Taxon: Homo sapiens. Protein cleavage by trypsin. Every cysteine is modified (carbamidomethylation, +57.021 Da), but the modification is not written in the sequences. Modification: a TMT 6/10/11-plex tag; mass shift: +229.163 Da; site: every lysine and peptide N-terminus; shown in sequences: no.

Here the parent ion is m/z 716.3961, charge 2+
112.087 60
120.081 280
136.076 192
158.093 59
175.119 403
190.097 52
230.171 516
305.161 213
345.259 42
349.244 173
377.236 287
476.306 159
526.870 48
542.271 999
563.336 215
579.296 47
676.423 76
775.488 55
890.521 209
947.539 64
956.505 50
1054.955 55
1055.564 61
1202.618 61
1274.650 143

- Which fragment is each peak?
  175.119 is y(1), 542.271 is y(4), 1055.564 is y(9), 377.236 is b(1), 476.306 is b(2), 563.336 is b(3), 676.423 is b(4), 775.488 is b(5), 890.521 is b(6), 947.539 is b(7), 158.093 is y(1)-NH3, 305.161 is y(2)-NH3, 349.244 is a(1), 112.087 is Imm-R-NH3, 120.081 is Imm-F, 136.076 is Imm-Y, 230.171 is cleaved tag

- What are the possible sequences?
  {"FVSLVDGYFR": 0.99}

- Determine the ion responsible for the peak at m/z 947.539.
  The ion b(7) accounts for m/z 947.539: the first 7 residues (FVSLVDG), charge 1+.

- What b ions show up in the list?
  b1, b2, b3, b4, b5, b6 and b7.